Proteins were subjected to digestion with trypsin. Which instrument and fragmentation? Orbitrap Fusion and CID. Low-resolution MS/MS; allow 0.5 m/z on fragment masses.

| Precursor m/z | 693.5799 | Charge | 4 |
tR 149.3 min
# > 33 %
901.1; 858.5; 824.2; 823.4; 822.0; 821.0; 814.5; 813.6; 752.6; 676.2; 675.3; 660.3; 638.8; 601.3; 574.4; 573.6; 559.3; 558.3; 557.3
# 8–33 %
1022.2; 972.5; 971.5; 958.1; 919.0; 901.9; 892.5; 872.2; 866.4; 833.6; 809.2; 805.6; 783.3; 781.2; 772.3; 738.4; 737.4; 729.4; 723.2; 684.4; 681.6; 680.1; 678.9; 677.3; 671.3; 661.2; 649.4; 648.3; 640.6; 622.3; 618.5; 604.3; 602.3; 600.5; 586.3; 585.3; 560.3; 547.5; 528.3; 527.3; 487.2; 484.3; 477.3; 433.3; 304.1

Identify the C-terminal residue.
Arginine, symbol R.

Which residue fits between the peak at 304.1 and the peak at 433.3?
The step is 129.2; glutamate (E) has residue mass 129.0 and matches it.

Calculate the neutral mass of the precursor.
2770.290 Da = 4 × (m/z − 1.00728).

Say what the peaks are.
| m/z | ion |
|---|---|
| 304.1 | y2 |
| 433.3 | y3 |
| 487.2 | b2 |
| 600.5 | b3 |
| 601.3 | y14+++ |
| 729.4 | b4 |
| 752.6 | y12++ |
| 813.6 | b11++ |
| 821.0 | y13++ |
| 823.4 | b18+++ |
| 858.5 | b5 |
| 901.1 | y14++ |
| 971.5 | b6 |
| 972.5 | b6 isotope |
| 1022.2 | y16++ |

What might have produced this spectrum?
[TMT6plex]-QELEEIC[Carbamidomethyl]HDLEARVEEEEER
Certainty: 99%

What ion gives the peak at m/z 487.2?
The ion b2 gives the peak at m/z 487.2; it corresponds to the first 2 residues (QE), charge 1+.

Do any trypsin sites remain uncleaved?
1, located after R13.